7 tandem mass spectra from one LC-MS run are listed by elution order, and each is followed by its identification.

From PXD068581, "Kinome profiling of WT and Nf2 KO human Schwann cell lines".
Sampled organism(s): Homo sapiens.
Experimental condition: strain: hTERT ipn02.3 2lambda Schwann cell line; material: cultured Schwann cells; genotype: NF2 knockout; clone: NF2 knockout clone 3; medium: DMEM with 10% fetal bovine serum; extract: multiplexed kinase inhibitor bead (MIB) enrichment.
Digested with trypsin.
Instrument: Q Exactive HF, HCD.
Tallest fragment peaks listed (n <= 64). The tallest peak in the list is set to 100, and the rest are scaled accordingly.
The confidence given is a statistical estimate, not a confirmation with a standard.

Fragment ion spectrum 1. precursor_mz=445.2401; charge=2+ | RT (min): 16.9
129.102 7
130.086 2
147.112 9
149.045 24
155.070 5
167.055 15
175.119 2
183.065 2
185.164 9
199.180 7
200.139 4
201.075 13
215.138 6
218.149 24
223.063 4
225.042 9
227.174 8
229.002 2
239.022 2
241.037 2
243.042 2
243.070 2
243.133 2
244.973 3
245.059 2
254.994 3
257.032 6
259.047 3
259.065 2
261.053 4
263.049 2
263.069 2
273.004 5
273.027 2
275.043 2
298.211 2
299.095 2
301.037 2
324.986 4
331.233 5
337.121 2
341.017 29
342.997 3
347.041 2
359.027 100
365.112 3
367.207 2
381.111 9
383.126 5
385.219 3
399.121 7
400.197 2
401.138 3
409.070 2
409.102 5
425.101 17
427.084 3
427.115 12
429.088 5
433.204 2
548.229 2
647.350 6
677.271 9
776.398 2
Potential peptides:
1. IEYVHTK (0.90)
Modified residues: none; Calculated monoisotopic mass: 888.4705 Da; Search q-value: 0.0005
Interpreted peaks: y1 (147.112) | y1-H2O (129.102) | a2 (215.138) | y5 (647.350) | y3 (385.219) | y1-NH3 (130.086) | b2 (243.133) | y6 (776.398) | y3-H2O (367.207)

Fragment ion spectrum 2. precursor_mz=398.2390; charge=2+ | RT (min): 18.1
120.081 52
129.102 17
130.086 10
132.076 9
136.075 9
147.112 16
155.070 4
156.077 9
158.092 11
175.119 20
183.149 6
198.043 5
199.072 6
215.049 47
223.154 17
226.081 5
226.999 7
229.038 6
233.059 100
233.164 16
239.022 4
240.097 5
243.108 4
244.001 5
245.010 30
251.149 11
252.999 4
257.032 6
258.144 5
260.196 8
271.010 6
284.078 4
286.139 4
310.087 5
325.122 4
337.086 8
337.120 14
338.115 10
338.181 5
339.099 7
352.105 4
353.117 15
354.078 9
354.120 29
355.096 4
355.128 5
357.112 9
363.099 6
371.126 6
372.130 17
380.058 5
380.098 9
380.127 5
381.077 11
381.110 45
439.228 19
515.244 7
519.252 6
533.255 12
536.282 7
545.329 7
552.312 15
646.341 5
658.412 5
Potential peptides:
1. HIVGEIK (0.90)
Modified residues: none; Calculated monoisotopic mass: 794.4650 Da; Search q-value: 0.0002
Interpreted peaks: a2 (223.154) | y1-H2O (129.102) | y1 (147.112) | b2 (251.149) | y1-NH3 (130.086) | y2 (260.196) | y5 (545.329) | b5 (536.282) | y6 (658.412)

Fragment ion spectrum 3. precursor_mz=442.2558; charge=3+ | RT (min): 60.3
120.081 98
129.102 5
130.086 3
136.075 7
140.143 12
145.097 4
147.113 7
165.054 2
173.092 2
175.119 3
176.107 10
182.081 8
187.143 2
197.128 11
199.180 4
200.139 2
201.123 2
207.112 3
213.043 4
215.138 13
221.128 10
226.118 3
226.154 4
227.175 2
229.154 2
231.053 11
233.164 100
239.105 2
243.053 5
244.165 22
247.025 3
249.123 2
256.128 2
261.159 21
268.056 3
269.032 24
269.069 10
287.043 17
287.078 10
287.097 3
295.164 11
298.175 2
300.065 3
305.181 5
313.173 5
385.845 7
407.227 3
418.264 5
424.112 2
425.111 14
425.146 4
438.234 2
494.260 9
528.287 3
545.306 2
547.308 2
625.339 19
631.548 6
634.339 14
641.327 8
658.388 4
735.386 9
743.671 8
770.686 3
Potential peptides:
1. TATITVLPQQPR (0.90)
Modified residues: none; Calculated monoisotopic mass: 1323.7510 Da; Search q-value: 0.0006
Interpreted peaks: y5 (625.339) | y5++ (313.173) | a2 (145.097) | y4 (528.287) | y1 (175.119) | b3-H2O (256.128) | b2 (173.092)

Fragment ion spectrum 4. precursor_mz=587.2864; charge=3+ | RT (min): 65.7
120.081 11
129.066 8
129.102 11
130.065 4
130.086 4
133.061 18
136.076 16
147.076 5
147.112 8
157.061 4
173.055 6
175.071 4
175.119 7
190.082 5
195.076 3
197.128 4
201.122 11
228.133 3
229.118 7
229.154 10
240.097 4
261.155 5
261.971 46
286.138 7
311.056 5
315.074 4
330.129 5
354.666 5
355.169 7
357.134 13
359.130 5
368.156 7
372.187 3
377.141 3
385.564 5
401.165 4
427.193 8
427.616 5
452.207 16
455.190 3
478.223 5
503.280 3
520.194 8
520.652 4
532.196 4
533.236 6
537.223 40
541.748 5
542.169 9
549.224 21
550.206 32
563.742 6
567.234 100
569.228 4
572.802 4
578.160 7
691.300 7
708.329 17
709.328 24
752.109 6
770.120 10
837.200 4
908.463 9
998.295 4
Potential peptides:
1. QQETEHVYELLENK (0.90)
Modified residues: none; Calculated monoisotopic mass: 1758.8424 Da; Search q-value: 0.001
Interpreted peaks: Imm-Y (136.076) | y1-H2O (129.102) | y7 (908.463) | y1 (147.112) | b3-H2O (368.156) | b9-H2O++ (563.742) | y2 (261.155) | b2-NH3 (240.097) | y1-NH3 (130.086) | y9++ (572.802) | y4 (503.280) | y3-H2O (372.187)

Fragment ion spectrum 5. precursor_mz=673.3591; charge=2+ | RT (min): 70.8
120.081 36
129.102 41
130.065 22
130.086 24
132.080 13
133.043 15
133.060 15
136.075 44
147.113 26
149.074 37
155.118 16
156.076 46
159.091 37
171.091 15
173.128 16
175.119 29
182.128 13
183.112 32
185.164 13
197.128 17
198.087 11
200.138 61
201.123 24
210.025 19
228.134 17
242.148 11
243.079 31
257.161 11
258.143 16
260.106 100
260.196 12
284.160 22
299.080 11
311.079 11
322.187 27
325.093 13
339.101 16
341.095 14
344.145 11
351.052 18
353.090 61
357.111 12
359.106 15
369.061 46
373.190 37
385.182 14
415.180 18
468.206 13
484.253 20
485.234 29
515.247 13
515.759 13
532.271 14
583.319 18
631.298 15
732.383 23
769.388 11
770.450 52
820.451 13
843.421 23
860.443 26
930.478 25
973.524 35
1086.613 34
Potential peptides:
1. MQLLQSLQEQK (0.99)
Modified residues: none; Calculated monoisotopic mass: 1344.7071 Da; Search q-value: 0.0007
Interpreted peaks: b2 (260.106) | y1-H2O (129.102) | b3 (373.190) | y8 (973.524) | y9 (1086.613) | b2-NH3 (243.079) | y7 (860.443) | y1 (147.113) | y1-NH3 (130.086) | y6 (732.383) | y7-NH3 (843.421) | y2-NH3 (258.143) | y4 (532.271) | y4-NH3 (515.247) | y2-H2O (257.161)

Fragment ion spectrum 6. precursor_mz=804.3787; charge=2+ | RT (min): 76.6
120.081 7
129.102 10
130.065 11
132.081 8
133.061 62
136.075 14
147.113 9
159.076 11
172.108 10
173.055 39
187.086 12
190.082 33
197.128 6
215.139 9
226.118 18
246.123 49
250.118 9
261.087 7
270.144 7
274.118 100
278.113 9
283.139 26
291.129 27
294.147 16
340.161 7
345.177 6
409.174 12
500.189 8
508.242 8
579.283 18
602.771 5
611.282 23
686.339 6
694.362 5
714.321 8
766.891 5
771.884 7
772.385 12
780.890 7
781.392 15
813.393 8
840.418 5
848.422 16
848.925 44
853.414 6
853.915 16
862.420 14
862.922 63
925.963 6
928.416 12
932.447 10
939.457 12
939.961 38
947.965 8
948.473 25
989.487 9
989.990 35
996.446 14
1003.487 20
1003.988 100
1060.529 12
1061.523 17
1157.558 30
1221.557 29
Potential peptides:
1. SWLPQNC[+57.0215]TLVDM[+15.9949]K (0.99)
Modified residues: carbamidomethylation on C7 and oxidation on M12; Calculated monoisotopic mass: 1606.7483 Da; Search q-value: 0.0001
Interpreted peaks: b2 (274.118) | a2 (246.123) | y10-CH4SO (1157.558) | y10 (1221.557) | y10++ (611.282) | y10-CH4SO++ (579.283) | y2 (294.147) | y8 (996.446) | p-CH4SO++ (772.385) | y3 (409.174) | y1-H2O (129.102) | y8-CH4SO (932.447) | y1 (147.113) | y4 (508.242) | int(PQNC[+57.0215]TL) (714.321) | int(PQNC[+57.0215]) (500.189) | int(PQN) (340.161) | y3-CH4SO (345.177) | y10-NH3++ (602.771)

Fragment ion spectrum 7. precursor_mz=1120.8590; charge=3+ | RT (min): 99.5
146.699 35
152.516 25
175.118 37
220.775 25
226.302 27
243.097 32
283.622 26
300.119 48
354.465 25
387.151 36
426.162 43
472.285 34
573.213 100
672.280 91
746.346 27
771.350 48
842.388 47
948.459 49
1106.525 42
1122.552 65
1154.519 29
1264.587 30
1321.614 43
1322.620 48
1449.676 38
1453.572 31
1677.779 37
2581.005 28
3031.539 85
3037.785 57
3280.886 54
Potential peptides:
1. [+42.0106]-AEGSGEVVAVSATGAANGLNNGAGGTSATTC[+57.0215]NPLSR (0.90)
Modified residues: acetylation on the N-terminus and carbamidomethylation on C31; Calculated monoisotopic mass: 3359.5648 Da; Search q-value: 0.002
Interpreted peaks: b6 (573.213) | b7 (672.280) | y8 (948.459) | b3 (300.119) | b8 (771.350) | y13 13C (1322.620) | b9 (842.388) | b5-H2O (426.162) | y13 (1321.614) | y10 (1106.525) | y15 (1449.676) | y1 (175.118) | y17 (1677.779) | b4 (387.151) | y4 (472.285) | b2 (243.097) | y12 (1264.587)